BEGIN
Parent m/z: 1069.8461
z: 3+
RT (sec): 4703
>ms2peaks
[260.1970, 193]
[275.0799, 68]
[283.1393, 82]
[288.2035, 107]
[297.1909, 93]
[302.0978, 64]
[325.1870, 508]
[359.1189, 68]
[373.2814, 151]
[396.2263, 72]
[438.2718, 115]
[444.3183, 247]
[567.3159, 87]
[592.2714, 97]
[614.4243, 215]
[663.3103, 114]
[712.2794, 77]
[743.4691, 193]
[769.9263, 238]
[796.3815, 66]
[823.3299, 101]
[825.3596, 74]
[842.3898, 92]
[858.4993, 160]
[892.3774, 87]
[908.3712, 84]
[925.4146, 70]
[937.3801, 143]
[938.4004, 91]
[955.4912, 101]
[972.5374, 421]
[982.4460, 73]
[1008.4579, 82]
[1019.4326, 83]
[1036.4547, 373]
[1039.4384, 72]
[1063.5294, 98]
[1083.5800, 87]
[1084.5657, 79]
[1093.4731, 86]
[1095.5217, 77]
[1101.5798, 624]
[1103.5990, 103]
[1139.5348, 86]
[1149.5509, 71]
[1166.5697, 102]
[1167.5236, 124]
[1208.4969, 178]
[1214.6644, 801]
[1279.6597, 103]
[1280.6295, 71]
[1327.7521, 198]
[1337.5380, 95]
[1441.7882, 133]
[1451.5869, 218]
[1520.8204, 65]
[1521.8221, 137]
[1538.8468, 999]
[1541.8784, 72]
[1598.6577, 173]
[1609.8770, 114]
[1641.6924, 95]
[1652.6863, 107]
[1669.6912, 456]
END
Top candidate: KYGQDAC(cam)NVGDEGGFAPNILENDEGLALLK 0.99
PTMs: carbamidomethylation on C7
Formula: C138H215N37O49S
Precursor error: -0.8 ppm
Bonds covered: 21 of 29
Protein match: Enolase (DPMN_159151, A0A9D4IQG2)
Location: 199-228
Protein's organism: Dreissena polymorpha
Fragment ions: y2 (260.1970), internal-C(cam)N (275.0799), internal-APN (283.1393), internal-GDE (302.0978), internal-PNI (325.1870), internal-END (359.1189), y3 (373.2814), internal-APNI (396.2263), internal-PNIL (438.2718), y4 (444.3183), internal-PNILE (567.3159), b5 (592.2714), y6 (614.4243), b6 (663.3103), y7 (743.4691), y14(2+) (769.9263), y8 (858.4993), b8 (937.3801), y9 (972.5374), a9 (1008.4579), b9-17 (1019.4326), b9 (1036.4547), b10 (1093.4731), y10 (1101.5798), b11 (1208.4969), y11 (1214.6644), y12 (1327.7521), b12 (1337.5380), y13 (1441.7882), b14 (1451.5869), y14-18 (1520.8204), y14-17 (1521.8221), y14 (1538.8468), b15 (1598.6577), y15 (1609.8770), a16 (1641.6924), b16 (1669.6912)

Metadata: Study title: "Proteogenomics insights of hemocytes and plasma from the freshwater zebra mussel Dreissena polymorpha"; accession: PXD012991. Derived from Dreissena polymorpha. The proteins underwent trypsin digestion. Data acquired on Q Exactive.